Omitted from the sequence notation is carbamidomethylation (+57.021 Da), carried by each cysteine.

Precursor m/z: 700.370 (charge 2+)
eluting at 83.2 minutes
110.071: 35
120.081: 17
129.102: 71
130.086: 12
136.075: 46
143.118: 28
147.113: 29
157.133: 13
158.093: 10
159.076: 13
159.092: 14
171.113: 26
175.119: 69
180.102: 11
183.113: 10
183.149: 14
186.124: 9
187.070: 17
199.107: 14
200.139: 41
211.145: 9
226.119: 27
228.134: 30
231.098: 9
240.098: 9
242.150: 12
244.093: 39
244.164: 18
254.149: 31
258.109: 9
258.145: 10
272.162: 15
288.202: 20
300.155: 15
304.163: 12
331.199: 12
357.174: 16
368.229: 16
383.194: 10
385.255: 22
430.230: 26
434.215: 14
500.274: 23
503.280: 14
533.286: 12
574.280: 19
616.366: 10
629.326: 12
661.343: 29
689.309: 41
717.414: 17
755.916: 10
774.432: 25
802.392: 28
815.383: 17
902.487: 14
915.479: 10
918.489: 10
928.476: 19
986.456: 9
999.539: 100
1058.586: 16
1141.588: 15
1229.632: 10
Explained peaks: {"175.12": "y1+", "434.22": "y3+", "533.29": "y4+", "661.34": "y5+", "774.43": "y6+", "902.49": "y7+", "999.54": "y8+", "500.27": "y8++", "1229.63": "y10+", "171.11": "b2+", "272.16": "b3+", "158.09": "y1-NH3+", "254.15": "b3-H2O+", "383.19": "b4-H2O+", "143.12": "a2+", "244.16": "a3+"}
Call: GLTEPQIQVVCR (prob. 0.99)
Modified residues: only the fixed ones
Calculated monoisotopic mass: 1398.7289 Da
Matched intensity: 32%
Bond coverage: 9 of 11
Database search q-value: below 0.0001
Protein: Serine/threonine-protein kinase 10 (Stk10, O55098)
Organism: Mus musculus
Precursor neutral mass: 1398.725 Da
Order not shown by the fragments: G1-L2, V10-C11

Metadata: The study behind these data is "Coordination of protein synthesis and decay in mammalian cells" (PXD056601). Material from Mus musculus was analysed. Digestion was done with trypsin. MS instrument: Orbitrap Exploris 480 | fragmentation: HCD.